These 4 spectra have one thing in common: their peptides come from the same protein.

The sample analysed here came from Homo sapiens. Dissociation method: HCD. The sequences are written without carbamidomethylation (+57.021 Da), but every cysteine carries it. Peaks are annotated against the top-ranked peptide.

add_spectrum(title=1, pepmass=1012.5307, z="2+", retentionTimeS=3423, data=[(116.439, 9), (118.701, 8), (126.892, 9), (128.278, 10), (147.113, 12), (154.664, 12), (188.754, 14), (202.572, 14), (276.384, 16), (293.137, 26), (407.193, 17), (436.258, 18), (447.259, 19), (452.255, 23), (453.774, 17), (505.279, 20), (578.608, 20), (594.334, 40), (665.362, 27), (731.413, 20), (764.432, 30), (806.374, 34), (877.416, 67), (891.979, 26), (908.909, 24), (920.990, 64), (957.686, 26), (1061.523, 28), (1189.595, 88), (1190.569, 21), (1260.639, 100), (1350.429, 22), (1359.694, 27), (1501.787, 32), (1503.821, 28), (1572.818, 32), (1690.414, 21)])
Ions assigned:
ion	m/z
y2	293.14
y8	806.37
y9	877.42
y11	1061.52
y13	1189.60
y14	1260.64
y15	1359.69
y17	1501.79
y18	1572.82
y20^2+	891.98
b5	452.26
b7	594.33
b8	665.36
b9	764.43
b6-18	505.28
PGPLA internal	436.26
Top hit: SPGPLAAAVAGAALAGAGAAWHH
Confidence: almost certain

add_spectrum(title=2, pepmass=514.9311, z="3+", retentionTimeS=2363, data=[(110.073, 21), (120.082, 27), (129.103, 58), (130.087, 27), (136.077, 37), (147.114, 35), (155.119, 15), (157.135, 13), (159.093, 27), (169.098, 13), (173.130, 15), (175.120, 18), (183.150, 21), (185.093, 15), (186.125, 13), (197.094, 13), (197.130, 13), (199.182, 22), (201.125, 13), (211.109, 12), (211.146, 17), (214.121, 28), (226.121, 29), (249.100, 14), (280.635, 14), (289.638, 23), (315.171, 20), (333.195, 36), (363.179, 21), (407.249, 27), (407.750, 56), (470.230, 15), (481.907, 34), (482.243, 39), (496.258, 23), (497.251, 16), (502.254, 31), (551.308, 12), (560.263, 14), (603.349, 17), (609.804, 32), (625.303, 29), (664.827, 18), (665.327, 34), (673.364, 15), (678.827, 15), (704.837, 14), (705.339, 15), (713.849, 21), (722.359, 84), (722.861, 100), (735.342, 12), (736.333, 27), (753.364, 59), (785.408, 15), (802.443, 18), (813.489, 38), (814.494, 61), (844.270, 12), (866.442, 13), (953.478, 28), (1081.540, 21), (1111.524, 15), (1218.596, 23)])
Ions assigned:
ion	m/z
y1	147.11
y2	333.20
y3	496.26
y4	625.30
y5	753.36
y6	866.44
y7	953.48
y8	1081.54
y9	1218.60
y9^2+	609.80
y11^2+	722.36
y11^3+	481.91
b2	197.13
y1-18	129.10
y1-17	130.09
y5-18	735.34
y5-17	736.33
y10-18^2+	664.83
y10-17^2+	665.33
y11-17^2+	713.85
PQH internal	363.18
imm(H)	110.07
imm(Y)	136.08
imm(W)	159.09
y11^3+ M+1	482.24
y11^2+ M+1	722.86
Top hit: VPQHQSIQEYWK
Confidence: almost certain

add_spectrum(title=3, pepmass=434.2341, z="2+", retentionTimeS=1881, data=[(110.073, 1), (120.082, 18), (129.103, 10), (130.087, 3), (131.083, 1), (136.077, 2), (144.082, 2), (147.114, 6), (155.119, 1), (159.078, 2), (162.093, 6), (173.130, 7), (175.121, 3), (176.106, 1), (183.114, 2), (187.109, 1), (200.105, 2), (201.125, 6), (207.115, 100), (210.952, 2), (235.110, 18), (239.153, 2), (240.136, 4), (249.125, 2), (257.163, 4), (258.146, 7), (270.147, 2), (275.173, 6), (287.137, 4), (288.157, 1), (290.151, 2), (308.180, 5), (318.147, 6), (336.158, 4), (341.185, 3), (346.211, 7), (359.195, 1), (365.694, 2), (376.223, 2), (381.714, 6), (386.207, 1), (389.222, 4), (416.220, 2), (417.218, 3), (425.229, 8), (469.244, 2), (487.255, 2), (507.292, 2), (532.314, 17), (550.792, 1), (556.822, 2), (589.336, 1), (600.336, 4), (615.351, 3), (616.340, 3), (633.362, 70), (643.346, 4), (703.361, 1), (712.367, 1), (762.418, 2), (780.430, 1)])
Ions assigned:
ion	m/z
y1	147.11
y2	275.17
y3	346.21
y5	532.31
y6	633.36
y7	780.43
b2	235.11
b3	336.16
y1-18	129.10
y1-17	130.09
y2-18	257.16
y2-17	258.15
y4-17	416.22
y6-18	615.35
y6-17	616.34
y6-18^2+	308.18
y7-18	762.42
y7-18^2+	381.71
b3-18	318.15
b4-18	417.22
a2	207.12
precursor-18^2+	425.23
SA-28 internal	131.08
SA internal	159.08
TV-28 internal	173.13
TV-18 internal	183.11
VS internal	187.11
AQ internal	200.11
TV internal	201.13
FT internal	249.13
TVS-18 internal	270.15
SAQ internal	287.14
TVS internal	288.16
TVSA internal	359.20
VSAQ internal	386.21
imm(F)	120.08
Top hit: SFTVSAQK
Confidence: almost certain

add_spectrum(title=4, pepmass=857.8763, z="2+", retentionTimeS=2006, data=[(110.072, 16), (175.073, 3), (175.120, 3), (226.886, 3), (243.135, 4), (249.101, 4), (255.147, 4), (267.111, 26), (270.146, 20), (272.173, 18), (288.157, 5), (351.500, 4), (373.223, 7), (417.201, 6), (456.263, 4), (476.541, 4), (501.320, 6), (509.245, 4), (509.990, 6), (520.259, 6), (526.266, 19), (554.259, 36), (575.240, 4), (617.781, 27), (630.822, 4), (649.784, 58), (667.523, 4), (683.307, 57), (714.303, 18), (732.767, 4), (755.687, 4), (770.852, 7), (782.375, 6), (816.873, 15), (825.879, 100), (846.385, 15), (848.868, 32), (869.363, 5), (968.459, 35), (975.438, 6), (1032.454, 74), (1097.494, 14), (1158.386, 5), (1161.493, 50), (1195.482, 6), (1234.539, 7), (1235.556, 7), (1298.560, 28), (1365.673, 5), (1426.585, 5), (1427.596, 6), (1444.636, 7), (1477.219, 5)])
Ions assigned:
ion	m/z
y1	175.12
y2	272.17
y3	373.22
y4	520.26
y6	846.39
y7	975.44
y8	1032.45
y9	1161.49
y10	1298.56
y10^2+	649.78
y11	1427.60
y11^2+	714.30
y12^2+	770.85
b2	175.07
b3	288.16
b4	417.20
b5	554.26
b6	683.31
b8	869.36
b10	1195.48
y2-17	255.15
y4-64	456.26
y8-64	968.46
y9-64	1097.49
y10-64^2+	617.78
b3-18	270.15
a5	526.27
precursor-64^2+	825.88
precursor-18^2+	848.87
LE internal	243.14
EH-18 internal	249.10
EH internal	267.11
imm(H)	110.07
Top hit: SSLEHEGEYYM(ox)TPR
Confidence: almost certain

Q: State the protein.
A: Calcium uptake protein 2, mitochondrial (MICU2, Q8IYU8).

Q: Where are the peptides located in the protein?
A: SPGPLAAAVAGAALAGAGAAWHH (31-53), SFTVSAQK (64-71), SSLEHEGEYYMTPR (94-107), VPQHQSIQEYWK (401-412).

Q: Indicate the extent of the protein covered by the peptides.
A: In residues: 57 of 434, or 13%.